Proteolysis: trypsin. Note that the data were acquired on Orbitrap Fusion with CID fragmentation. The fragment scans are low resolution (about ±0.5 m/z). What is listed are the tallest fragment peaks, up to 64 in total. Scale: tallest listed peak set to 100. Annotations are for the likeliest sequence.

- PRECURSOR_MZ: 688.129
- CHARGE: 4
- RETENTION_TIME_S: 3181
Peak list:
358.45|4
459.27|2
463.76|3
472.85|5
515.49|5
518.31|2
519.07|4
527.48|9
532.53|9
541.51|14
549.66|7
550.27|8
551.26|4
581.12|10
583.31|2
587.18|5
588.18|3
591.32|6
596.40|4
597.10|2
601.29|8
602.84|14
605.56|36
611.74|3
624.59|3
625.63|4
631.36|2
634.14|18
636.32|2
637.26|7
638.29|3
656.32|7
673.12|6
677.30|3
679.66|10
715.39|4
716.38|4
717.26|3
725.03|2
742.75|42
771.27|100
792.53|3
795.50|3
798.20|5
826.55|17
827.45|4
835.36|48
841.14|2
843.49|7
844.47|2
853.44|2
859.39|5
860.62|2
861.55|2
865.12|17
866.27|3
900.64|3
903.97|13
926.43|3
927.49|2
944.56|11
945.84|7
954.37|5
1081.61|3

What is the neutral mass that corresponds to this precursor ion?
2748.487 Da [(m/z − 1.00728) × 4].

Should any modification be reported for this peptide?
Modified: yes (a TMT 6/10/11-plex tag on the N-terminus and a TMT 6/10/11-plex tag on K20).

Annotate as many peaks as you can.
601.29 y3, 581.12 y8++, 742.75 y11++, 771.27 y12++, 835.36 y13++, 903.97 y14++, 602.84 y14+++, 459.27 b2, 715.39 b4, 843.49 b5, 944.56 b6, 1081.61 b7, 541.51 b7++, 605.56 b8++, 634.14 b9++, 795.50 b12++, 583.31 y3-H2O, 532.53 b7-H2O++, 844.47 b5 M+1

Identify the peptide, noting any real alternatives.
[TMT6plex]-QTQQQTHQGPILMSGQRPQK[TMT6plex] 99%